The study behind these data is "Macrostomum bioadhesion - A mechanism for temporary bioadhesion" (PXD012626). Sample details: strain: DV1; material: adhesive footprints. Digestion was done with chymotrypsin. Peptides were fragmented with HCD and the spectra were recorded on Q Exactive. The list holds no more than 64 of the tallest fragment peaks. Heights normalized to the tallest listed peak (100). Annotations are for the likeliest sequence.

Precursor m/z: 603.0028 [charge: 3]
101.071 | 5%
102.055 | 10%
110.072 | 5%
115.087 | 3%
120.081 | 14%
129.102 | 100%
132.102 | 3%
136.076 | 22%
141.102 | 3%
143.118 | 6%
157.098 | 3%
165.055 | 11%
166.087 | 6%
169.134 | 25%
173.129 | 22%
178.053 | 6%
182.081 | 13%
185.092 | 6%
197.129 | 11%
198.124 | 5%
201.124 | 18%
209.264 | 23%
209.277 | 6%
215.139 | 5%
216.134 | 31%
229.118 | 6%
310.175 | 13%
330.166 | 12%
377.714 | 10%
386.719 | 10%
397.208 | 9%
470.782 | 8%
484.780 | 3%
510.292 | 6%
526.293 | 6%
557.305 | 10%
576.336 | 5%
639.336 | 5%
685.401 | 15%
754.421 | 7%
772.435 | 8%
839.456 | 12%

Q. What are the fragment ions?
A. 182.081: y1; 310.175: y2; 397.208: y3; 510.292: y4; 639.336: y5; 839.456: y7; 201.124: b2; 557.305: b5; 685.401: b6; 772.435: b7; 386.719: b7++; 484.780: b9++; 754.421: b7-H2O; 377.714: b7-H2O++; 173.129: a2; 330.166: int(TVE); 102.055: imm E; 136.076: imm Y

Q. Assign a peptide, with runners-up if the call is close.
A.
#1 TVRAEKSPVTVEISKY | 99%

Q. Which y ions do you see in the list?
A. y1, y2, y3, y4, y5 and y7.

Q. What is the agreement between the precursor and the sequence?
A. Theoretical m/z 603.0035; mass error -1.2 ppm.

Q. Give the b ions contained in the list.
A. b2, b5, b6, b7 and b9.

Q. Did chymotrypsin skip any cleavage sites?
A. No missed cleavages.